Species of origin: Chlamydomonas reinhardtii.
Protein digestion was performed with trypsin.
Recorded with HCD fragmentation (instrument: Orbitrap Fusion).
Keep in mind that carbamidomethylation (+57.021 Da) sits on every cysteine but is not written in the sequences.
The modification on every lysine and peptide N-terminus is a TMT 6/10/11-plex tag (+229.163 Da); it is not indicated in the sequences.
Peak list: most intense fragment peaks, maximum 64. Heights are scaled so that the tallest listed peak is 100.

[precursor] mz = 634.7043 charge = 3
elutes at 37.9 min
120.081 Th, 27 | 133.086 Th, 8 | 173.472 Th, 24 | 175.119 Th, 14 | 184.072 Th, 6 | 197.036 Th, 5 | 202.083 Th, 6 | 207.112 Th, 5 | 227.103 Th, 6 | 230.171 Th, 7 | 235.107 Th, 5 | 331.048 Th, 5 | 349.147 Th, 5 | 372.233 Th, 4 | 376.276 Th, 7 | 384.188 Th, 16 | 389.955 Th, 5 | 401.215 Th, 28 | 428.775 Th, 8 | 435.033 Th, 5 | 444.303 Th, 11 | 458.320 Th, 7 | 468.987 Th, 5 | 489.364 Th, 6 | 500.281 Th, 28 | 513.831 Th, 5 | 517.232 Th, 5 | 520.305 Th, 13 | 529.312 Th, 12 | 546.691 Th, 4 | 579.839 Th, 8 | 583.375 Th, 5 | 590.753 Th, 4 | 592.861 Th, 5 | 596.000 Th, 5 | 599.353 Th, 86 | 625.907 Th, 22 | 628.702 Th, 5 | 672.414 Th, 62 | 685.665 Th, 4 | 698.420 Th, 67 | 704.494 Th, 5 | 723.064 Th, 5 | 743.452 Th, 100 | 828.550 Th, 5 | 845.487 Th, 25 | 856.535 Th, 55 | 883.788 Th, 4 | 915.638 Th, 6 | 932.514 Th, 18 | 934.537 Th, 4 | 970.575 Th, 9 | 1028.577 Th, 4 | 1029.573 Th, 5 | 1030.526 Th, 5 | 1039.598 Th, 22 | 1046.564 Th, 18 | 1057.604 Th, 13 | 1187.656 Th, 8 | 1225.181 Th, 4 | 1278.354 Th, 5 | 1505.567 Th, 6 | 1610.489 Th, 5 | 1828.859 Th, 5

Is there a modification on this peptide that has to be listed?
No, none.

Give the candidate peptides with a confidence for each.
TLLDALNSFVVVPER (very high)

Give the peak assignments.
F immonium at 120.081 | y_1 at 175.119 | int. NS-H2O at 184.072 | int. NS at 202.083 | int. SF-CO at 207.112 | int. PE at 227.103 | cleaved tag at 230.171 | int. SF at 235.107 | y_3-NH3 at 384.188 | y_3 at 401.215 | b_2 at 444.303 | y_4 at 500.281 | y_5 at 599.353 | precursor-H2O+++ at 628.702 | b_4 at 672.414 | y_6 at 698.420 | b_5 at 743.452 | y_7 at 845.487 | b_6 at 856.535 | y_8 at 932.514 | b_7 at 970.575 | b_8-H2O at 1039.598 | y_9 at 1046.564 | b_8 at 1057.604 | b_9-NH3 at 1187.656